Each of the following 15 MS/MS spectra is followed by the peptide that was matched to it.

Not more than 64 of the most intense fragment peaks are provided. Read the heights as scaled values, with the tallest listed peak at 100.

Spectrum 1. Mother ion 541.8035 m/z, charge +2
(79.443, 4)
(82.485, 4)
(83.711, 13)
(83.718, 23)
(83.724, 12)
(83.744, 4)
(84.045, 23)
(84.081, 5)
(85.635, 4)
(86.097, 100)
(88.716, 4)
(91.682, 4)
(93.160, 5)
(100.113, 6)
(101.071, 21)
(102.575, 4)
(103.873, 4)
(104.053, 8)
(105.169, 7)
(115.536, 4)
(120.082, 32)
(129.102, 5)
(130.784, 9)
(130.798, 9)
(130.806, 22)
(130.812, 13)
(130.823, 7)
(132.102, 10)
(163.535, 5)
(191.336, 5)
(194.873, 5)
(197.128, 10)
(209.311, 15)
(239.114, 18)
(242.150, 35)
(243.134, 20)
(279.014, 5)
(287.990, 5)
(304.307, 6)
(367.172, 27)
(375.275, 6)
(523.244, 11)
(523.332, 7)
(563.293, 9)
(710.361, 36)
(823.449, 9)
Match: THQPVFIQL
Confidence: almost certain, 99%
Labelled peaks:
- 132.10: y1
- 239.11: b2
- 367.17: b3
- 563.29: b5
- 710.36: b6
- 823.45: b7
- 242.15: y2-H2O
- 243.13: y2-NH3
- 197.13: internal PV
- 84.05: imm Q-NH3
- 86.10: imm L/I
- 101.07: imm Q
- 120.08: imm F

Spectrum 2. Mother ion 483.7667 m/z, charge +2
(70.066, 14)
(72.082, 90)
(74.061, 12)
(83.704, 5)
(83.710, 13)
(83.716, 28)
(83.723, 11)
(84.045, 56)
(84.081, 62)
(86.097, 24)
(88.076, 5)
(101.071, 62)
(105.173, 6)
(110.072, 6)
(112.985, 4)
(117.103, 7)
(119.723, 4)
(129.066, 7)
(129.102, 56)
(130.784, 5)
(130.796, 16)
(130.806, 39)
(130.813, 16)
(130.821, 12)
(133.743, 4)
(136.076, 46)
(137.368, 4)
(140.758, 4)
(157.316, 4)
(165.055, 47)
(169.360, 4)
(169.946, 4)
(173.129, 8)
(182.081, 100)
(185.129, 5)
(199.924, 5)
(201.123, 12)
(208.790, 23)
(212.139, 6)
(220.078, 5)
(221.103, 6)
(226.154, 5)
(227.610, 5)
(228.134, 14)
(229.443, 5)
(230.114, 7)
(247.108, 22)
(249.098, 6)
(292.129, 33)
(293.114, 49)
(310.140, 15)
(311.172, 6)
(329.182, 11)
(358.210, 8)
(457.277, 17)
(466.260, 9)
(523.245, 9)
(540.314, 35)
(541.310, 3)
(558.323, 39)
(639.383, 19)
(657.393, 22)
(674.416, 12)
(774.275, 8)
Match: KTQVTVQY
Confidence: almost certain, 99%
Labelled peaks:
- 182.08: y1
- 310.14: y2
- 358.21: b3
- 457.28: b4
- 558.32: b5
- 657.39: b6
- 292.13: y2-H2O
- 293.11: y2-NH3
- 212.14: b2-H2O
- 540.31: b5-H2O
- 639.38: b6-H2O
- 311.17: internal TQV-H2O
- 329.18: internal TQV
- 72.08: imm V
- 74.06: imm T
- 84.05: imm Q-NH3
- 84.08: imm K-NH3
- 101.07: imm Q
- 136.08: imm Y

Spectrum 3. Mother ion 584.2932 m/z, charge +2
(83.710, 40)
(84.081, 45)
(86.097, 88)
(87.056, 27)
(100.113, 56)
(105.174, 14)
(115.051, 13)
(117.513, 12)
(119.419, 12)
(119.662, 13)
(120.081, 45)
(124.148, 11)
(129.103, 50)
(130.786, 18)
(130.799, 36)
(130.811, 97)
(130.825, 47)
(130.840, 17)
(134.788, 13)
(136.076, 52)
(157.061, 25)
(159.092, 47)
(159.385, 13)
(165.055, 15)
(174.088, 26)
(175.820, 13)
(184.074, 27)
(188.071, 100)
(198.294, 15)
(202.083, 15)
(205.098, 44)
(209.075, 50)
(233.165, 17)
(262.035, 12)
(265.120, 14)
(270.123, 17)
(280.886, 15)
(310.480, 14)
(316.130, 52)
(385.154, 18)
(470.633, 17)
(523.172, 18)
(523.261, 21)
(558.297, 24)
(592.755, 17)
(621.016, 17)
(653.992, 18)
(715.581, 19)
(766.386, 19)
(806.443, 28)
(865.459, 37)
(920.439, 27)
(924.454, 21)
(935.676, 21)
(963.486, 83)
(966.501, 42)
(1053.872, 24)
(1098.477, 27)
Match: NSTVRLYEW
Confidence: almost certain, 99%
Labelled peaks:
- 205.10: y1
- 766.39: y5
- 865.46: y6
- 966.50: y7
- 202.08: b2
- 558.30: b5
- 963.49: b8
- 316.13: y2-H2O
- 184.07: b2-H2O
- 87.06: a1
- 174.09: a2
- 86.10: imm L/I
- 136.08: imm Y
- 159.09: imm W

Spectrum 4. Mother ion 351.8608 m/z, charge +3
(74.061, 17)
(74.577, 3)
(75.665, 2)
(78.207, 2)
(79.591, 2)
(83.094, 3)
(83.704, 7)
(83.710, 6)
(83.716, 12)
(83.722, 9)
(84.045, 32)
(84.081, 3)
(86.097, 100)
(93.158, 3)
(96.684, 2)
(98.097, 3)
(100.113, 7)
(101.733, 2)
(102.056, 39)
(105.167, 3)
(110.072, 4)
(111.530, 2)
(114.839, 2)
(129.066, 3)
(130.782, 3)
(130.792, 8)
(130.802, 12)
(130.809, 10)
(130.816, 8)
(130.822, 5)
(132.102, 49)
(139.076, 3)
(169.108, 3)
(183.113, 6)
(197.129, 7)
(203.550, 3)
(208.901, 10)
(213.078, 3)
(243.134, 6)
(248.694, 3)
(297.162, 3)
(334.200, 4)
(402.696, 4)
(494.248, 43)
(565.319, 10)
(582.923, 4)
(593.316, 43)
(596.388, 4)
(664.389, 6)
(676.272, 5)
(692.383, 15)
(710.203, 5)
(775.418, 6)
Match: RHAEVVTEL
Confidence: almost certain, 98%
Labelled peaks:
- 132.10: y1
- 494.25: b4
- 593.32: b5
- 297.16: b5 2+
- 692.38: b6
- 243.13: y2-H2O
- 139.08: b2-NH3 2+
- 775.42: b7-H2O
- 565.32: a5
- 664.39: a6
- 74.06: imm T
- 84.05: imm E-H2O
- 86.10: imm L/I
- 102.06: imm E
- 110.07: imm H

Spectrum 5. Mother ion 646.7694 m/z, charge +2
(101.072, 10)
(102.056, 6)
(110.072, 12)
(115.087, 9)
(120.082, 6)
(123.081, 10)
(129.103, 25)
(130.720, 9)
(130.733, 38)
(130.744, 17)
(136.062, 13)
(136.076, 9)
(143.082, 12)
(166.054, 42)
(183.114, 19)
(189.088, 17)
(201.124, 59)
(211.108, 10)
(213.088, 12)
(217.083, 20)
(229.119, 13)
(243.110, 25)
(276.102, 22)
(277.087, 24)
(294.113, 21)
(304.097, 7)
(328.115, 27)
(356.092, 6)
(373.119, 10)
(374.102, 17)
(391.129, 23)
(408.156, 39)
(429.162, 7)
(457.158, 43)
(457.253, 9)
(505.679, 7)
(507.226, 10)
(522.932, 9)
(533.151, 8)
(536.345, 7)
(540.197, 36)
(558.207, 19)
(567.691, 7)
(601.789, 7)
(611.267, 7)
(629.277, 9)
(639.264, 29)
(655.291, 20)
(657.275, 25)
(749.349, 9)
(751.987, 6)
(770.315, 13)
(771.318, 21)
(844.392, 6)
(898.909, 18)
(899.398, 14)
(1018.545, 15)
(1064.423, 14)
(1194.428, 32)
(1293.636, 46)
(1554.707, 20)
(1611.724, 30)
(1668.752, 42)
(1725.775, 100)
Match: EVPDDETVNQM(ox)
Confidence: highly likely, 95%
Labelled peaks:
- 166.05: y1
- 294.11: y2
- 408.16: y3
- 507.23: y4
- 1064.42: y9
- 229.12: b2
- 276.10: y2-H2O
- 277.09: y2-NH3
- 391.13: y3-NH3
- 211.11: b2-H2O
- 102.06: a1
- 201.12: a2
- 328.12: internal PDD
- 457.16: internal PDDE
- 558.21: internal PDDET
- 657.28: internal PDDETV
- 101.07: imm Q

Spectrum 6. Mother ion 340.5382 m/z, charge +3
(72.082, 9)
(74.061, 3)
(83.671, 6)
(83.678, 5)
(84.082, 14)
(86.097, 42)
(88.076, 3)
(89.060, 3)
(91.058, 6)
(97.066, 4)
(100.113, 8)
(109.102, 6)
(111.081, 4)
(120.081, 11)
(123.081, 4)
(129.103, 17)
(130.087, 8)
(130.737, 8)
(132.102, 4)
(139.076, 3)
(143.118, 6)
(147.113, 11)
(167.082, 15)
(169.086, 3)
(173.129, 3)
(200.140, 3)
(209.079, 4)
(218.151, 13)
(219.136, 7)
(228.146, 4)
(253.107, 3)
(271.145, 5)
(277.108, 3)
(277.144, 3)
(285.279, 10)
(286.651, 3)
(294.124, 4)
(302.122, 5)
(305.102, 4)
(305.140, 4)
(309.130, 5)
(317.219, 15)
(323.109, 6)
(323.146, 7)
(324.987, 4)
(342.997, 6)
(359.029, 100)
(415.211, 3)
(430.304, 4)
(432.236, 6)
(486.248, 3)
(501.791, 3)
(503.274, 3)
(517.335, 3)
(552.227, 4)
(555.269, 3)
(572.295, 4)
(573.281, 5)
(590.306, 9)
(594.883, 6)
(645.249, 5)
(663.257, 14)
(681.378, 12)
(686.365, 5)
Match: QRFASIVAK
Confidence: almost certain, 99%
Labelled peaks:
- 147.11: y1
- 74.06: y1 2+
- 218.15: y2
- 317.22: y3
- 430.30: y4
- 517.34: y5
- 432.24: b3
- 503.27: b4
- 590.31: b5
- 129.10: y1-H2O
- 130.09: y1-NH3
- 200.14: y2-H2O
- 415.21: b3-NH3
- 486.25: b4-NH3
- 572.30: b5-H2O
- 573.28: b5-NH3
- 286.65: b5-H2O 2+
- 686.37: b6-NH3
- 72.08: imm V
- 84.08: imm K-NH3
- 86.10: imm L/I
- 120.08: imm F

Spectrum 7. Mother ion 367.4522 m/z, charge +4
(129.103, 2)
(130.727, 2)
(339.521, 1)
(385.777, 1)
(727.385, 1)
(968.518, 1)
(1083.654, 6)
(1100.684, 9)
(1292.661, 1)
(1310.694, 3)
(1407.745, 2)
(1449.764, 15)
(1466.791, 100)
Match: RRGEIQHRMQR
Confidence: highly likely, 90%
Labelled peaks:
- 727.39: y5
- 968.52: y7
- 1310.69: y10
- 1292.66: b10
- 1466.79: prec

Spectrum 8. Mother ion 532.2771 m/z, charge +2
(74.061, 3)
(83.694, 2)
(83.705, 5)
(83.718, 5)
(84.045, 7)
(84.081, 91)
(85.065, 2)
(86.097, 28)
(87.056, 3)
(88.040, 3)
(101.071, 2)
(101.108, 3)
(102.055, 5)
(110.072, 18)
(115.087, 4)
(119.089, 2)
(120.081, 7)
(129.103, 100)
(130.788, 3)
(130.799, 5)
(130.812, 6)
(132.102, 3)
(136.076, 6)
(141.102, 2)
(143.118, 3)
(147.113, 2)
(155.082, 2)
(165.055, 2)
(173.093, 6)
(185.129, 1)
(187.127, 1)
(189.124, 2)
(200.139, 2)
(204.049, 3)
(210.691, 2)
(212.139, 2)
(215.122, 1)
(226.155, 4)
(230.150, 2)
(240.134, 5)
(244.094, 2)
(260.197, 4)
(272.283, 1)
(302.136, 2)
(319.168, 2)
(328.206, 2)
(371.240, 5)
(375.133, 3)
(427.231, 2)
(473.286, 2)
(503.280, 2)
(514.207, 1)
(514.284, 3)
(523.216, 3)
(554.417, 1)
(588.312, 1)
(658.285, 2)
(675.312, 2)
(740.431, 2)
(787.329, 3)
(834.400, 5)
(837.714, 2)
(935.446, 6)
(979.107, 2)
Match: KTAEMNEKL
Confidence: highly likely, 90%
Labelled peaks:
- 132.10: y1
- 260.20: y2
- 503.28: y4
- 834.40: y7
- 935.45: y8
- 230.15: b2
- 675.31: b6
- 212.14: b2-H2O
- 658.29: b6-NH3
- 787.33: b7-NH3
- 101.11: a1
- 74.06: imm T
- 84.05: imm E-H2O
- 84.08: imm K-NH3
- 86.10: imm L/I
- 87.06: imm N
- 102.06: imm E

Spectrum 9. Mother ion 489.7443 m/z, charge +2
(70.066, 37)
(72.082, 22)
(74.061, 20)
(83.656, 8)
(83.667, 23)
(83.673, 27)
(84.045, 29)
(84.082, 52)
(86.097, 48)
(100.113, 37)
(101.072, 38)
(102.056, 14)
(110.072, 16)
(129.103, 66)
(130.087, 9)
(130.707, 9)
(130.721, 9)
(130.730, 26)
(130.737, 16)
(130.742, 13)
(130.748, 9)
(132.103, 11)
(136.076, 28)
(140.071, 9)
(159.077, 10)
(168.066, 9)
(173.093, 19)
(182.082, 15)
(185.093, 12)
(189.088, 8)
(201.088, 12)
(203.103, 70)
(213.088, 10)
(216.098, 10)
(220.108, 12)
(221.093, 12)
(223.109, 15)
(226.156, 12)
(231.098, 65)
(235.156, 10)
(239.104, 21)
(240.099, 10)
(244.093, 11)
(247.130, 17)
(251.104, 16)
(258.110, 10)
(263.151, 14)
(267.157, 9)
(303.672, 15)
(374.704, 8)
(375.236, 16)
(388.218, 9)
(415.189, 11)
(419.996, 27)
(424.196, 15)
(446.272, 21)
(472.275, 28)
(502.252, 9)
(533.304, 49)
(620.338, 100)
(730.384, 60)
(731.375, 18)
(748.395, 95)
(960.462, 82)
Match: TEQSSASRL
Confidence: almost certain, 99%
Labelled peaks:
- 132.10: y1
- 375.24: y3
- 446.27: y4
- 533.30: y5
- 267.16: y5 2+
- 620.34: y6
- 748.40: y7
- 374.70: y7 2+
- 231.10: b2
- 424.20: b8 2+
- 730.38: y7-H2O
- 731.38: y7-NH3
- 213.09: b2-H2O
- 415.19: b8-H2O 2+
- 74.06: a1
- 203.10: a2
- 159.08: internal SA
- 216.10: internal QS
- 240.10: internal EQ-H2O
- 258.11: internal EQ
- 84.05: imm E-H2O
- 86.10: imm L/I
- 101.07: imm Q
- 102.06: imm E

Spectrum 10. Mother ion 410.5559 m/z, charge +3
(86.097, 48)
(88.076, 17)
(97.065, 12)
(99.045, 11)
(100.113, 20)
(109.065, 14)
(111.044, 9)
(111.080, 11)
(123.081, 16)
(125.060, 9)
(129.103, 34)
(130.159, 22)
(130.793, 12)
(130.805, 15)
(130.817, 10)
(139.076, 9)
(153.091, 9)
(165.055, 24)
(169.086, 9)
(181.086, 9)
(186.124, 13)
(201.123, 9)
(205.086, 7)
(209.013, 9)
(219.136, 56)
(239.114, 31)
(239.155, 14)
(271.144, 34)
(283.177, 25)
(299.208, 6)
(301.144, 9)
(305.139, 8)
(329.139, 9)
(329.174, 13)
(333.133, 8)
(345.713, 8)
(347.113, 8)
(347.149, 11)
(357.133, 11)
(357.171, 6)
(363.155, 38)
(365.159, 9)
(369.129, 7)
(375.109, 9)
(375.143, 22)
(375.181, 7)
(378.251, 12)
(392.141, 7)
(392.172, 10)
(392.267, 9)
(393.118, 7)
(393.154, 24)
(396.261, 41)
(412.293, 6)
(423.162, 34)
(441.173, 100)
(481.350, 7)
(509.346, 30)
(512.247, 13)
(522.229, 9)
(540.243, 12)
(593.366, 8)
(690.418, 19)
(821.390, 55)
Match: HTSDVPGKLIY
Confidence: highly likely, 90%
Labelled peaks:
- 593.37: y5
- 690.42: y6
- 345.71: y6 2+
- 239.11: b2
- 441.17: b4
- 540.24: b5
- 423.16: b4-H2O
- 522.23: b5-H2O
- 512.25: a5
- 283.18: internal PGK
- 299.21: internal GKL
- 396.26: internal PGKL
- 412.29: internal GKLI
- 509.35: internal PGKLI
- 86.10: imm L/I

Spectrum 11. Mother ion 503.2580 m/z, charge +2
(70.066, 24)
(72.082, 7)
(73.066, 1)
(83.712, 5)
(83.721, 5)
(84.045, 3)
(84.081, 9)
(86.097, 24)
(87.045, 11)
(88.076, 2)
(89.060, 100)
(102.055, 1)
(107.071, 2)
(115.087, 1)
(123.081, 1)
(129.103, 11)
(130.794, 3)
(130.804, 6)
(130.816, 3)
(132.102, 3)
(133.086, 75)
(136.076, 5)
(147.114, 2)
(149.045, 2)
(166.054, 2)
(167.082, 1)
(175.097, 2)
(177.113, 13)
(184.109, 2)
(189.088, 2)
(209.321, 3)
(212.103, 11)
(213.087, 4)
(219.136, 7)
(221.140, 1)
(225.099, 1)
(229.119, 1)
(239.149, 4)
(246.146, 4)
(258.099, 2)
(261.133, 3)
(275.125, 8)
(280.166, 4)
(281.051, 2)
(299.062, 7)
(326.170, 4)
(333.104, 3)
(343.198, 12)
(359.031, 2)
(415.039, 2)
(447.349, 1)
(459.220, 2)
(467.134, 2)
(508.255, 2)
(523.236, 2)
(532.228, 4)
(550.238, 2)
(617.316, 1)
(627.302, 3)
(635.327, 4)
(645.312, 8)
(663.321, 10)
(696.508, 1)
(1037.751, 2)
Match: HHSTSLPNL
Confidence: almost certain, 99%
Labelled peaks:
- 132.10: y1
- 246.15: y2
- 343.20: y3
- 275.13: b2
- 550.24: b5
- 663.32: b6
- 229.12: y2-NH3
- 326.17: y3-NH3
- 532.23: b5-H2O
- 645.31: b6-H2O
- 635.33: a6
- 70.07: imm P
- 86.10: imm L/I

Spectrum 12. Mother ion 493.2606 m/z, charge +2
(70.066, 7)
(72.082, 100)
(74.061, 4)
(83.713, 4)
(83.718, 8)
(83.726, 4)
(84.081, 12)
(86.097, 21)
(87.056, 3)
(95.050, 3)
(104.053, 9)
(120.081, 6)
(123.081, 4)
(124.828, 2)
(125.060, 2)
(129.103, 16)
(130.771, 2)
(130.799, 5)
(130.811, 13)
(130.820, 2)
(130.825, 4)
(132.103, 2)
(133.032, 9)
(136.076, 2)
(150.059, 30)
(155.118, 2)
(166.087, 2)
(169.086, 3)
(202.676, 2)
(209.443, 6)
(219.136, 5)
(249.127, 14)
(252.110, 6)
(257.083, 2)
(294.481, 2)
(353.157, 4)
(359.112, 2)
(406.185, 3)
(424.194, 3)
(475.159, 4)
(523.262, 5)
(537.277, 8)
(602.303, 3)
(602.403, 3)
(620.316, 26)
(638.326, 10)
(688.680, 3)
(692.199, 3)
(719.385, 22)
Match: NHTALTVVM
Confidence: almost certain, 99%
Labelled peaks:
- 150.06: y1
- 249.13: y2
- 252.11: b2
- 353.16: b3
- 424.19: b4
- 537.28: b5
- 638.33: b6
- 406.19: b4-H2O
- 620.32: b6-H2O
- 719.39: b7-H2O
- 87.06: a1
- 72.08: imm V
- 74.06: imm T
- 86.10: imm L/I
- 104.05: imm M

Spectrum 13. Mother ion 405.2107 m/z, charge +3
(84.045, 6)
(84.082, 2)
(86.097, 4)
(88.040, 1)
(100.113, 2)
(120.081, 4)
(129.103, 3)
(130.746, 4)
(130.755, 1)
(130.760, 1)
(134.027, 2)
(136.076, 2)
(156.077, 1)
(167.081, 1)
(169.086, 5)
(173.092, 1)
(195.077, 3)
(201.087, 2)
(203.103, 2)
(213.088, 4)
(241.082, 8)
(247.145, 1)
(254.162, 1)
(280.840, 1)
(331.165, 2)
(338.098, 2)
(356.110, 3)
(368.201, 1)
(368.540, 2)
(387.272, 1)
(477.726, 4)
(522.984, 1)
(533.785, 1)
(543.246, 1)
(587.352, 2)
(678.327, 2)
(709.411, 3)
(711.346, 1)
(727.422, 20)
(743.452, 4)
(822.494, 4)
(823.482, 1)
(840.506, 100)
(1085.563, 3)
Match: EEDPREAVRL
Confidence: highly likely, 90%
Labelled peaks:
- 387.27: y3
- 587.35: y5
- 743.45: y6
- 840.51: y7
- 280.84: y7 3+
- 822.49: y7-H2O
- 823.48: y7-NH3
- 533.79: y9-H2O 2+
- 241.08: b2-H2O
- 356.11: b3-H2O
- 173.09: internal EA-CO
- 201.09: internal EA
- 213.09: internal DP
- 254.16: internal PR
- 709.41: internal PREAVR
- 84.05: imm E-H2O
- 86.10: imm L/I
- 88.04: imm D

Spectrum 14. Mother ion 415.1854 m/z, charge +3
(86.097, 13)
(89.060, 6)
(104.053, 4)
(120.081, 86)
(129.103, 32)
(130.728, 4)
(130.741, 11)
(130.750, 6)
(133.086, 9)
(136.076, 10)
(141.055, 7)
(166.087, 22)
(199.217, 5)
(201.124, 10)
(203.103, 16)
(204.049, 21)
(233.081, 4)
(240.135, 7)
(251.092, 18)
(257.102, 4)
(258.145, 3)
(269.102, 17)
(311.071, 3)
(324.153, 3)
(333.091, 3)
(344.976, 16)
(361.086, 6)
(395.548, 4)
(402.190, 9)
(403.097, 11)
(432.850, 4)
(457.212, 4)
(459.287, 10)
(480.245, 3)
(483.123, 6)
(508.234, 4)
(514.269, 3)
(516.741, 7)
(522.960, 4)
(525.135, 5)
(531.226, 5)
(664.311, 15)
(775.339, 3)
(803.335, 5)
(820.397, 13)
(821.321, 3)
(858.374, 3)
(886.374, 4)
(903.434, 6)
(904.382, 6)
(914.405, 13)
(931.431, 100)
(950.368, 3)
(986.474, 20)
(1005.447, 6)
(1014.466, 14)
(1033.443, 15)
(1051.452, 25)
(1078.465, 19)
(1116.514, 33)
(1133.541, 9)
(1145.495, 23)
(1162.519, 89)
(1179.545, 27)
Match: KEEEMRQM(ox)F
Confidence: highly likely, 85%
Labelled peaks:
- 166.09: y1
- 258.15: b2
- 402.19: b6 2+
- 931.43: b7
- 1078.47: b8
- 1051.45: y8-CH4SO
- 240.14: b2-H2O
- 914.41: b7-NH3
- 457.21: b7-H2O 2+
- 1014.47: b8-CH4SO
- 531.23: b8-NH3 2+
- 903.43: a7
- 104.05: imm M
- 120.08: imm F

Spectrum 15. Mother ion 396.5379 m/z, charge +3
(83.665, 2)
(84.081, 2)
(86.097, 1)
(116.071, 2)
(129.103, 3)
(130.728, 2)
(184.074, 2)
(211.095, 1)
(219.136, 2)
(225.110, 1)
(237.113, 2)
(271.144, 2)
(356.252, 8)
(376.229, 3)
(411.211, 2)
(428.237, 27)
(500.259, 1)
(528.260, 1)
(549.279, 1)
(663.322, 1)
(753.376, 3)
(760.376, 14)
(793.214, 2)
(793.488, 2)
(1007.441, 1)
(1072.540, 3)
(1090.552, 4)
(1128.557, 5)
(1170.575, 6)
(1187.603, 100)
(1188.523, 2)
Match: RRDPNNYRP
Confidence: almost certain, 99%
Labelled peaks:
- 116.07: y1
- 549.28: y4
- 663.32: y5
- 760.38: y6
- 428.24: b3
- 753.38: b6
- 1072.54: b8
- 411.21: b3-NH3
- 528.26: b8-NH3 2+
- 1187.60: prec

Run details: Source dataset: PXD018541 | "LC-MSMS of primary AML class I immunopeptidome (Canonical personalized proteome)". Species of origin: Homo sapiens. The analysis was done without digesting the sample with a protease. These spectra were measured on Q Exactive HF.